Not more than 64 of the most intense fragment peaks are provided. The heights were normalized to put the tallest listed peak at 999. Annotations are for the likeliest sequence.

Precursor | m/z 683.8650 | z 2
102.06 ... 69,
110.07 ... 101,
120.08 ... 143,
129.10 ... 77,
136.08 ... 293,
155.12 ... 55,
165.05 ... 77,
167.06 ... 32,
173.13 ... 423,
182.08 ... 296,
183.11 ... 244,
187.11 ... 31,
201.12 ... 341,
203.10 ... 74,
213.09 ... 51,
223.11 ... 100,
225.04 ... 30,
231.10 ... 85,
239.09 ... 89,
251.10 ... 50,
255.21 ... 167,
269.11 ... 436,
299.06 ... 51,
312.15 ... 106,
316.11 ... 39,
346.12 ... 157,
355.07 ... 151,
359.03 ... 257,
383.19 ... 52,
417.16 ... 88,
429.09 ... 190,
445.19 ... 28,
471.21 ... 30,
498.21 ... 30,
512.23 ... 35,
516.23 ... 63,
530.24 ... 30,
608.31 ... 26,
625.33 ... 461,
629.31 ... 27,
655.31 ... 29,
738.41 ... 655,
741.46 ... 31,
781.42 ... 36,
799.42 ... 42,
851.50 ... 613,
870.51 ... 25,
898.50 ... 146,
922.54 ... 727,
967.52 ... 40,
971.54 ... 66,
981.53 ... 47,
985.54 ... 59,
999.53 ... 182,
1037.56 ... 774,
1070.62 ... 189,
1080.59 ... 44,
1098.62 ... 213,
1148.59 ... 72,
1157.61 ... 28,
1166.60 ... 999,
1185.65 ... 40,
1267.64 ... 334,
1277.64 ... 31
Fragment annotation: 182.08 y1 +Y, 269.11 y2 +S, 625.33 y5 +RTV, 738.41 y6 +I, 851.50 y7 +L, 922.54 y8 +A, 1037.56 y9 +D, 1166.60 y10 +E, 1267.64 y11 +T, 201.12 b2 +VT, 445.19 b4 +ED, 516.23 b5 +A, 629.31 b6 +L, 898.50 b8 +IR, 999.53 b9 +T, 1098.62 b10 +V, 1185.65 b11 +S, 251.10 y2-H2O, 608.31 y5-NH3, 1148.59 y10-H2O, 183.11 b2-H2O, 312.15 b3-H2O, 498.21 b5-H2O, 981.53 b9-H2O, 1080.59 b10-H2O, 173.13 a2, 1070.62 a10, 187.11 VS internal, 203.10 TE-CO internal, 213.09 TE-H2O internal, 231.10 TE internal, 316.11 EDA internal, 346.12 TED internal, 417.16 TEDA internal, 102.06 imm. E, 136.08 imm. Y
Likeliest peptide: VTEDALIRTVSY
Probability correct: 0.99
Precursor error: +1.1 ppm
Share of listed intensity explained: 80%
Protein's organism: Homo sapiens
Neutral mass: 1365.715 Da
Residues the ladder does not order: none

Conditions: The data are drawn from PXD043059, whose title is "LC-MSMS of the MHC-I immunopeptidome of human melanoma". Species: Homo sapiens. Sample conditions: extract: MHC class I immunoprecipitated peptides. Enzyme field: none; sample not digested. Spectra from orbitrap.